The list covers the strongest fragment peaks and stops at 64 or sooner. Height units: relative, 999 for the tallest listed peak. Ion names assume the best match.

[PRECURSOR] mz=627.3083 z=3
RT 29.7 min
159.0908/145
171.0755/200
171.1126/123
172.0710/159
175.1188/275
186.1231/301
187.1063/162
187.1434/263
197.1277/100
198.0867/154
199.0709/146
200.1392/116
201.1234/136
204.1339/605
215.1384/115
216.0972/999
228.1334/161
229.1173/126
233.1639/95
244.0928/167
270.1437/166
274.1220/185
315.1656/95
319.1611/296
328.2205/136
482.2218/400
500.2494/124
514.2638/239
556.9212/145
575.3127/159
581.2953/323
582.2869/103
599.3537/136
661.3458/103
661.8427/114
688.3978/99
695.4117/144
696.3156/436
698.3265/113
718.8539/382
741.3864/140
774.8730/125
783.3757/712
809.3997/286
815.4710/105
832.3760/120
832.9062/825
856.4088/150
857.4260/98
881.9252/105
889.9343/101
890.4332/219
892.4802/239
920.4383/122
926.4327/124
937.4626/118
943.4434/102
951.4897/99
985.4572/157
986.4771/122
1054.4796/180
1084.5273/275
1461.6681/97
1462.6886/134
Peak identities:
y(2): 204.1339
y(3): 319.1611
y(4): 482.2218
y(5): 581.2953
y(6): 696.3156
y(7): 809.3997
y(8): 937.4626
y(11)^2: 661.3458
y(12)^2: 718.8539
y(13)^2: 783.3757
y(14)^2: 832.9062
y(15)^2: 889.9343
b(2): 216.0972
b(3): 315.1656
b(8): 943.4434
y(2)-H2O: 186.1231
y(2)-NH3: 187.1063
y(8)-NH3: 920.4383
y(13)-NH3^2: 774.8730
b(2)-H2O: 198.0867
b(2)-NH3: 199.0709
b(8)-NH3: 926.4327
b(9)-NH3: 1054.4796
int VE-CO: 201.1234
int VE: 229.1173
int DQ: 244.0928
int EDRL: 514.2638
y(11)^2+i: 661.8427
Putative IDs: {"TNVEDRLDQLDVYDGK": "99%"}
Mods: none
Explained intensity: 60%
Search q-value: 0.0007
Measured neutral mass: 1878.903 Da
Residues whose order the peaks leave open: R6-D8, G15-K16

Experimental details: The specimen is from Nicotiana benthamiana. Recorded for this sample: material: leaf. Digestion was done with trypsin. Measured on Q Exactive (HCD).